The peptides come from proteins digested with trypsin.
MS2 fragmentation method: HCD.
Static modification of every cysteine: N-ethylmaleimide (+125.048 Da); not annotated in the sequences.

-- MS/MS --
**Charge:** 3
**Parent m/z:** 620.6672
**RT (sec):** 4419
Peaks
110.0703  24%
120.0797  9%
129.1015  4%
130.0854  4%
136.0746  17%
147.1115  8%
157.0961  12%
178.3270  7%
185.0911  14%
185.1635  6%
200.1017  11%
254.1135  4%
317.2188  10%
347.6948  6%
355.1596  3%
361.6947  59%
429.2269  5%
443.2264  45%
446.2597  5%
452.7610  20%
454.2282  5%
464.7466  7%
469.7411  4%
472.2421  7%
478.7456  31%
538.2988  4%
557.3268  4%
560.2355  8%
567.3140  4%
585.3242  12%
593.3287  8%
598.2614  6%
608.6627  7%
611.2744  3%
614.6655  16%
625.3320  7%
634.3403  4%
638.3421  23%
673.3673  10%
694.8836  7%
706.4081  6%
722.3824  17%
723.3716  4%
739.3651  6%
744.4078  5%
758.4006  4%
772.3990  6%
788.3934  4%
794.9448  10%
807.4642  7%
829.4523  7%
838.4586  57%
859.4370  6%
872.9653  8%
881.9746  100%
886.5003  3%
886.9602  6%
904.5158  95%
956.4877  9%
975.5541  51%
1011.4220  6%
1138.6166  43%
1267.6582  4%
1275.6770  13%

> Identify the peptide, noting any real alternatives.
PSSTVLHYAPTLFEGLK (confident)

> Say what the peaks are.
y1 +K at 147.1115, y3 +GL at 317.2188, y4 +E at 446.2597, y5 +F at 593.3287, y6 +L at 706.4081, y7 +T at 807.4642, y8 +P at 904.5158, y8++ at 452.7610, y9 +A at 975.5541, y10 +Y at 1138.6166, y11 +H at 1275.6770, y11++ at 638.3421, y12++ +L at 694.8836, y13++ +V at 744.4078, y14++ +T at 794.9448, y15++ +S at 838.4586, y16++ +S at 881.9746, b2 +PS at 185.0911, b5 +STV at 472.2421, b6 +L at 585.3242, b7 +H at 722.3824, b7++ at 361.6947, b8++ +Y at 443.2264, b9 +A at 956.4877, b9++ at 478.7456, b12 +PTL at 1267.6582, b12++ at 634.3403, b14++ +FE at 772.3990, y1-H2O at 129.1015, y1-NH3 at 130.0854, y8-H2O at 886.5003, y15-H2O++ at 829.4523, y16-H2O++ at 872.9653, b3-H2O at 254.1135, b4-H2O at 355.1596, b5-H2O at 454.2282, b6-H2O at 567.3140, b9-H2O++ at 469.7411, b12-H2O++ at 625.3320, a2 at 157.0961, a6 at 557.3268, precursor-H2O+++ at 614.6655, imm. H at 110.0703, imm. F at 120.0797, imm. Y at 136.0746